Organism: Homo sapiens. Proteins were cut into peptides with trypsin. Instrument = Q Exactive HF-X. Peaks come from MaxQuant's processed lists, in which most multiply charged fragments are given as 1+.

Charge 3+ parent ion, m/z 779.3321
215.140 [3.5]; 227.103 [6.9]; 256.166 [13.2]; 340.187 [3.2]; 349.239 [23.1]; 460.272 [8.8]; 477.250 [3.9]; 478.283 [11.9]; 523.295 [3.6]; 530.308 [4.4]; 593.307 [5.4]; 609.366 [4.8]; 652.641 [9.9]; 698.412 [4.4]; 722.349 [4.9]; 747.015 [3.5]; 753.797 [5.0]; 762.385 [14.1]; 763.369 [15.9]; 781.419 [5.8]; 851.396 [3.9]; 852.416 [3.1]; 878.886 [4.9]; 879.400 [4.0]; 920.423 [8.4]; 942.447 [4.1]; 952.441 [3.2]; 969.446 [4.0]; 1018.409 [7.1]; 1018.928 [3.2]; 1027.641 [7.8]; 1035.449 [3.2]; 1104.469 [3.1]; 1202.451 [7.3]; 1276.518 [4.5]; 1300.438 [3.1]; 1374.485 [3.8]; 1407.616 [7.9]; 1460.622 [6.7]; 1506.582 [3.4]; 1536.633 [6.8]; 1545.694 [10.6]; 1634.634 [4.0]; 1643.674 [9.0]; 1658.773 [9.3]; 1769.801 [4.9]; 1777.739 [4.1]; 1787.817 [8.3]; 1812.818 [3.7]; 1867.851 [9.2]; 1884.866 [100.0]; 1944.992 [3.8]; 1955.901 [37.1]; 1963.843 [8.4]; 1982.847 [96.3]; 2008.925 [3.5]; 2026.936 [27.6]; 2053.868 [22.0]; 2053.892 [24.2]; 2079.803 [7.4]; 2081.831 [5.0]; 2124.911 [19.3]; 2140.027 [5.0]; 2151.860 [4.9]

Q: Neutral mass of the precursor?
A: Multiplying (m/z − 1.00728) by 3 gives a neutral mass of 2334.974 Da.

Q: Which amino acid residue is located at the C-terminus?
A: That is lysine (K).

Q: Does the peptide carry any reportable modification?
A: Yes, modified as follows: a SILAC label on K8, phosphorylation on S11, phosphorylation on S13 and a SILAC label on K20.

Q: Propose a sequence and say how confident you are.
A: {"IAAPELHK(+4.03)GDS(+79.97)DS(+79.97)EEDEPTK(+4.03)": 0.99}

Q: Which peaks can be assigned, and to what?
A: 349.239 (y3), 478.283 (y4), 593.307 (y5), 722.349 (y6), 851.396 (y7), 1018.409 (y8), 1300.438 (y10), 2151.860 (y18), 256.166 (b3), 460.272 (y4-H2O), 920.423 (y8-H3PO4), 1035.449 (y9-H3PO4), 1202.451 (y10-H3PO4), 1374.485 (y12-H3PO4), 753.797 (y13-H3PO4^2), 1643.674 (y14-H3PO4), 878.886 (y15-H3PO4^2), 1982.847 (y17-H3PO4), 2053.892 (y18-H3PO4), 2124.911 (y19-H3PO4), 340.187 (PEL internal), 477.250 (PELH internal), 609.366 (PELHK(+4.03) internal)

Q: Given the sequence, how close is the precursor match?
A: The deviation from the calculated m/z of 779.3321 is 0.0 ppm.

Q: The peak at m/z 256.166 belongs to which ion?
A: mz=256.166; ion=b3; description=the first 3 residues (IAA), charge 1+

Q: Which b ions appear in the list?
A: b3.

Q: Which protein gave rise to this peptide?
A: Proline-rich protein PRCC (PRCC, Q92733), residues 147 to 166.